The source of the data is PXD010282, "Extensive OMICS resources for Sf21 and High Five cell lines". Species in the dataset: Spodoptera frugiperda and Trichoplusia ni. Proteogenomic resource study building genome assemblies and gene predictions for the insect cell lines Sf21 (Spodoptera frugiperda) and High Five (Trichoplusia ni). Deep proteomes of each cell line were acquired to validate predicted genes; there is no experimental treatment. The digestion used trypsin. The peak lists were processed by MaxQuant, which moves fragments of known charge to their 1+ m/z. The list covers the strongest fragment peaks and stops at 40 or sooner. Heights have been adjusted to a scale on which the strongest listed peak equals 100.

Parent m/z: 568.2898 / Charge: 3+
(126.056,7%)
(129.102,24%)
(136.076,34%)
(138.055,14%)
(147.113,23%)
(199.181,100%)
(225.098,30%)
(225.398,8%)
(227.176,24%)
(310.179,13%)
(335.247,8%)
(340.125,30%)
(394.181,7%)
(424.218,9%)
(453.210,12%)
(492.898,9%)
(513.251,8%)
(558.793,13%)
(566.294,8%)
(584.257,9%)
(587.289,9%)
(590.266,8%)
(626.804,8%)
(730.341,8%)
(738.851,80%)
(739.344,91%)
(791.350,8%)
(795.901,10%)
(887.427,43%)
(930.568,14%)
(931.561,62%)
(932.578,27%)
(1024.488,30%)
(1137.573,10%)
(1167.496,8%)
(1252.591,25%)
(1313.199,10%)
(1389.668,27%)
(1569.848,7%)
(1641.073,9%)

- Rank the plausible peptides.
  {"LISHDIHSNVYNYK": "very high, 99%"}

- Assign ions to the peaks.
  - 199.18: a2+
- 738.85: y12++
- 887.43: y7+
- 136.08: imm(Y)
- 225.10: int. SH
- 340.13: int. SHD
- 1024.49: y8+
- 1389.67: y11+
- 1252.59: y10+
- 227.18: b2+
- 129.10: y1-H2O+
- 147.11: y1+
- 558.79: b10++
- 310.18: y2+
- 453.21: int. ISHD
- 1137.57: y9+
- 492.90: y12+++
- 587.29: y4+
- 424.22: y3+
- 566.29: b5+
- 730.34: y12-NH3++
- 626.80: y10++